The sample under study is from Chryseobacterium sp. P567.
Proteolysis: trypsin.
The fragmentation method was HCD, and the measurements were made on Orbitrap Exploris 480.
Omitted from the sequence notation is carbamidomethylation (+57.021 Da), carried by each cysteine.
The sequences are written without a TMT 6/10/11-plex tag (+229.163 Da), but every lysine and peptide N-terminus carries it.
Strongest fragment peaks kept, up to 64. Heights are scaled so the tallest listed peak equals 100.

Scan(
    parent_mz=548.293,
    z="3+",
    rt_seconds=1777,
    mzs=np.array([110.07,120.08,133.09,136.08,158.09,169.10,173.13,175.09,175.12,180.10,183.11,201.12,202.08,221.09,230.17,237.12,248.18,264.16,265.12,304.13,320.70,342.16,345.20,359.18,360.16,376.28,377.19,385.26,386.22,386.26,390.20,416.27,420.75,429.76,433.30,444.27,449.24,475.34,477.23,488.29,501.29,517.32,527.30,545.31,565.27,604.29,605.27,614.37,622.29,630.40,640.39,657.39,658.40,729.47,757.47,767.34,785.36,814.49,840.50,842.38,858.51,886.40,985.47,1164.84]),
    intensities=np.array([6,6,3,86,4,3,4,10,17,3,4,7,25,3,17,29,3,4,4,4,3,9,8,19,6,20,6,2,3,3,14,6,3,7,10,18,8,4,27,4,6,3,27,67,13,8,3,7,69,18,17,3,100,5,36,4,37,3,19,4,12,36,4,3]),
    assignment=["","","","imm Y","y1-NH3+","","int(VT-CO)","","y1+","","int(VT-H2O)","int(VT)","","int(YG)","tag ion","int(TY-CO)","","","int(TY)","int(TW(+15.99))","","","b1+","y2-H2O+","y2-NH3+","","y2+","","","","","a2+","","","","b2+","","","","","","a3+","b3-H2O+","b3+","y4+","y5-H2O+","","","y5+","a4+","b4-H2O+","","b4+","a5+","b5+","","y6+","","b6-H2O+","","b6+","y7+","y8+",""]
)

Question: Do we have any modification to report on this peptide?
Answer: Yes. Present: oxidation on W11.

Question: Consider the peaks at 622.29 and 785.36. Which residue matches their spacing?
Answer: The difference is 163.07, which corresponds to tyrosine (Y), residue mass 163.06.

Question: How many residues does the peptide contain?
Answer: Its length is 12 residues.

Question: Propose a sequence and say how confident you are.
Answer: DVTLVTYGSTW(+15.99)R - fairly confident, 90%

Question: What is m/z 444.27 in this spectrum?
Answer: Peak m/z 444.27 -> b2+: the first 2 residues (DV), charge 1+.

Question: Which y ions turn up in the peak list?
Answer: y1, y2, y4, y5, y6, y7 and y8.

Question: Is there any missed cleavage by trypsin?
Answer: Missed sites: 0.